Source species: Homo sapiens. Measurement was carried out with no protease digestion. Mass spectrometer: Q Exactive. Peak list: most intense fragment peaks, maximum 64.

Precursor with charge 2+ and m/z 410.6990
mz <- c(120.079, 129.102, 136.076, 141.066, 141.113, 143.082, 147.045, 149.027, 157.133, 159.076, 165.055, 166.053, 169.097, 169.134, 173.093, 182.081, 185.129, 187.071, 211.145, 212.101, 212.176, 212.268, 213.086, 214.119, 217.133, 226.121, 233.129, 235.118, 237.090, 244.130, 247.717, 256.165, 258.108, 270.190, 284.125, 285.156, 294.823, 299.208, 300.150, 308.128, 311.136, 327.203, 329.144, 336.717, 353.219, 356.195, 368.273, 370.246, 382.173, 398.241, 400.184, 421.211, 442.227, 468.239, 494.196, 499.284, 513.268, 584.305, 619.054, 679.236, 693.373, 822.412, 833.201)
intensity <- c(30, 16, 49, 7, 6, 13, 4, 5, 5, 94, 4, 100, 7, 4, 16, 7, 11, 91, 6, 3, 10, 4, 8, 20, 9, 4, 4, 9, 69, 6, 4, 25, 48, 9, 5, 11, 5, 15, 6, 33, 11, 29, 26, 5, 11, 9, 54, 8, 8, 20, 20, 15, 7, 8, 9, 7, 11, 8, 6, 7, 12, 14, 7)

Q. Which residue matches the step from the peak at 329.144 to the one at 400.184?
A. A difference of 71.040 is observed; it matches alanine (A), residue mass 71.037.

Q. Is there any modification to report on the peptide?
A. Yep: oxidation on M9.

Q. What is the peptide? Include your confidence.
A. DAAAALAAM[+15.9949]
Confidence: high

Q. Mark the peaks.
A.
* 166.053 = y_1 +M[+15.9949]
* 237.090 = y_2 +A
* 308.128 = y_3 +A
* 421.211 = y_4 +L
* 187.071 = b_2 +DA
* 258.108 = b_3 +A
* 329.144 = b_4 +A
* 400.184 = b_5 +A
* 513.268 = b_6 +L
* 584.305 = b_7 +A
* 173.093 = y_2-CH4SO
* 244.130 = y_3-CH4SO
* 499.284 = y_6-CH4SO
* 311.136 = b_4-H2O
* 382.173 = b_5-H2O
* 159.076 = a_2
* 143.082 = int AA
* 157.133 = int AL-CO
* 185.129 = int AL
* 214.119 = int AAA
* 256.165 = int AAL
* 285.156 = int AAAA
* 327.203 = int AAAL

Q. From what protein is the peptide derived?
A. Nucleolysin TIAR (TIAL1, Q01085), residues 60 to 68.

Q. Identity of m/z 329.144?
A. Peak m/z 329.144 -> b_4: the first 4 residues (DAAA), charge 1+.

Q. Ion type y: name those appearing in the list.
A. y1, y2, y3 and y4.